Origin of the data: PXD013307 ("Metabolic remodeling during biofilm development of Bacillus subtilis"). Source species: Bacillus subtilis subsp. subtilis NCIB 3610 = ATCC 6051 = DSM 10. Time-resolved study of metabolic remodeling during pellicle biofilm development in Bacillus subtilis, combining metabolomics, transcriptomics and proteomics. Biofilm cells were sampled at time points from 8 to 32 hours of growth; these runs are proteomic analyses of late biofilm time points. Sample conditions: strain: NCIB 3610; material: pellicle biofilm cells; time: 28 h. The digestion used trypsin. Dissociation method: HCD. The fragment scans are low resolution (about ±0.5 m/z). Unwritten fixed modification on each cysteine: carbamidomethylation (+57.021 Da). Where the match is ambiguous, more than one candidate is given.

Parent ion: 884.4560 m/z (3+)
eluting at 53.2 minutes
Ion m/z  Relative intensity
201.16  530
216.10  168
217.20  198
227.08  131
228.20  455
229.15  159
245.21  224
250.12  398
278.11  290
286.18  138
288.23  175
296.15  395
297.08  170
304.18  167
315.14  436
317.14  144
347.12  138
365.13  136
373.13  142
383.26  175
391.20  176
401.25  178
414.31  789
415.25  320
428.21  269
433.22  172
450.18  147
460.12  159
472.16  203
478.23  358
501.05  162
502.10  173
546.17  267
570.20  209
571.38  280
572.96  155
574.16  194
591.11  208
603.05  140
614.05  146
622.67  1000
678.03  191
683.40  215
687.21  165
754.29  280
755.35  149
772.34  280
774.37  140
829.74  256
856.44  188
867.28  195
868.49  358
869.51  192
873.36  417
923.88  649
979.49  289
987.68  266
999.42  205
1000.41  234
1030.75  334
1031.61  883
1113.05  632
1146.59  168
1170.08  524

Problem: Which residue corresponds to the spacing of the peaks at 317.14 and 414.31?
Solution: For a gap of 97.17, the match is proline (P), with residue mass 97.05.

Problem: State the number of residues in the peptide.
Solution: 24 residues long.

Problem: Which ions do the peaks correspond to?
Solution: y3 +GIK = 317.14 | y4 +P = 414.31 | y5 +R = 570.20 | y6 +L = 683.40 | y7 +A = 754.29 | y8 +N = 868.49 | y9 +M = 999.42 | y10 +F = 1146.59 | y11^2+ +P = 622.67 | y12^2+ +E = 687.21 | y14^2+ +VA = 772.34 | y15^2+ +D = 829.74 | y16^2+ +S = 873.36 | y17^2+ +T = 923.88 | y18^2+ +Q = 987.68 | y19^2+ +S = 1030.75 | y20^2+ +Y = 1113.05 | b2 +IS = 201.16 | b4 +LN = 428.21 | b5 +Y = 591.11 | b3-H2O or b5^2+ = 296.15 | b5-NH3 or y10^2+ = 574.16 | y7 13C = 755.35 | y8 13C = 869.51

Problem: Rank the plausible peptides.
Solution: ISLNYSQTSDVAEPFMNALRPGIK - firm

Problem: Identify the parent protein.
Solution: Putative cysteine desulfurase IscS 2 (iscS2, O34874), residues 351 to 374.